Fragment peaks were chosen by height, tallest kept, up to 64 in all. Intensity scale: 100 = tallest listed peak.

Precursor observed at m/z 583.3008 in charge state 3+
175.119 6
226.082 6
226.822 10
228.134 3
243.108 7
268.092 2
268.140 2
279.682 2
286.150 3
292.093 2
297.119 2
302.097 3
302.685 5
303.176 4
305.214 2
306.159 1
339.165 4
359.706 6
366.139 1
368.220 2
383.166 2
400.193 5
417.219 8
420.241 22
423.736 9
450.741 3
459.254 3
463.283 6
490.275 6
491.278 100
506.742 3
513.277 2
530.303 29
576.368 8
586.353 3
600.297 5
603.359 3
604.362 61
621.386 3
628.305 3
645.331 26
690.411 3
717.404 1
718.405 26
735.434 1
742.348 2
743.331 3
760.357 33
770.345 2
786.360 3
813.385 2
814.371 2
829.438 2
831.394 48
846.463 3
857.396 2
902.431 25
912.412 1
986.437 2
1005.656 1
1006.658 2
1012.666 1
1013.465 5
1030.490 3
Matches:
* [TMTpro]-DALNQAADDLNQR (confident, 99%)
Mods: a TMTpro tag on the N-terminus | Molecular formula: C65[13C]7H119N21[15N]2O27 | Theoretical neutral mass: 1746.8821 Da | Share of listed intensity explained: 83% | Bond coverage: 12 of 12 | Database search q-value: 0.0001
Labelled peaks: 491.278 b2 | 604.362 b3 | 831.394 y7 | 760.357 y6 | 530.303 y4 | 718.405 b4 | 645.331 y5 | 902.431 y8 | 420.241 b1 | 576.368 a3 | 417.219 y3 | 243.108 int. NQ | 175.119 y1 | 463.283 a2 | 400.193 y3-NH3 | 1013.465 y9-NH3 | 303.176 y2 | 286.150 y2-NH3 | 1030.490 y9 | 846.463 b5 | 228.134 int. LN | 506.742 y9-H2O 2+ | 302.097 int. ADD | 690.411 a4 | 743.331 y6-NH3 | 628.305 y5-NH3 | 586.353 b3-H2O | 813.385 y7-H2O | 814.371 y7-NH3 | 829.438 b5-NH3 | 305.214 cleaved tag | 742.348 y6-H2O | 513.277 y4-NH3

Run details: Protein cleavage by trypsin. The mass spectrometer used for acquisition was Orbitrap Fusion Lumos.